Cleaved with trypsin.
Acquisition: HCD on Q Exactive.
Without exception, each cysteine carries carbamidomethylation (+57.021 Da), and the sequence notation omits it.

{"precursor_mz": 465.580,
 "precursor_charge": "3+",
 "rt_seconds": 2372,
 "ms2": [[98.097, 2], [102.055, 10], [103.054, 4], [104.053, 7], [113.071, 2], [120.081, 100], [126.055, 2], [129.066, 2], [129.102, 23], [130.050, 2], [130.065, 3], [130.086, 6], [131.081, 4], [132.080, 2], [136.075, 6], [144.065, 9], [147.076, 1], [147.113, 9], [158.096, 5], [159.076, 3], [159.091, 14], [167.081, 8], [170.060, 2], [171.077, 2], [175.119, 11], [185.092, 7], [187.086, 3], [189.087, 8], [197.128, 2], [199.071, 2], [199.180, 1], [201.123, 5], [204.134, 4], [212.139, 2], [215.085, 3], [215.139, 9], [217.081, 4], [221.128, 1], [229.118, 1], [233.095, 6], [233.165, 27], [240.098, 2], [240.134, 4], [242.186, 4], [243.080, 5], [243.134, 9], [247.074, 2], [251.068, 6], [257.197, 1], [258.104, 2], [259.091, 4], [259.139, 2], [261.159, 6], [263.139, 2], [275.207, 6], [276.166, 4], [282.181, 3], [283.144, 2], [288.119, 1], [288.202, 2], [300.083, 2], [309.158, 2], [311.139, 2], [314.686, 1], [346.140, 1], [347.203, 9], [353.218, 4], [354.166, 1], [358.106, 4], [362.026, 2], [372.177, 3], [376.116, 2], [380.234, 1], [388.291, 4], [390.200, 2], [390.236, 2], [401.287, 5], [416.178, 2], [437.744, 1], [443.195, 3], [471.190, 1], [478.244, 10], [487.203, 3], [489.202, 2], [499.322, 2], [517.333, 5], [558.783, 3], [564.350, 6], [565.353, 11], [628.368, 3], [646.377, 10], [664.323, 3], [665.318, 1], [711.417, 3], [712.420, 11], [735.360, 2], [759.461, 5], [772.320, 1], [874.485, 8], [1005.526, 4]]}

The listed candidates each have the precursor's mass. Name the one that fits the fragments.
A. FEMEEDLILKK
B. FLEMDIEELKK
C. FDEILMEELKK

B, which is FLEMDIEELKK. b and y ions matched to peaks: 3 for A, 12 for B and 5 for C.

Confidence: 99%
Peaks accounted for:
120.081  Imm-F
233.165  a2
129.102  y1-H2O
102.055  Imm-E
646.377  y5
147.113  y1
874.485  y7
104.053  Imm-M
261.159  b2
275.207  y2
130.086  y1-NH3
517.333  y4
759.461  y6
358.106  int EMD-H2O
388.291  y3
1005.526  y8
487.203  int DIEE
372.177  int IEE
628.368  y5-H2O
558.783  y9-H2O^2
489.202  int LEMD
499.322  y4-H2O
376.116  int EMD
390.200  b3
380.234  y6^2
257.197  y2-H2O
437.744  y7^2
354.166  int IEE-H2O
314.686  y5-H2O^2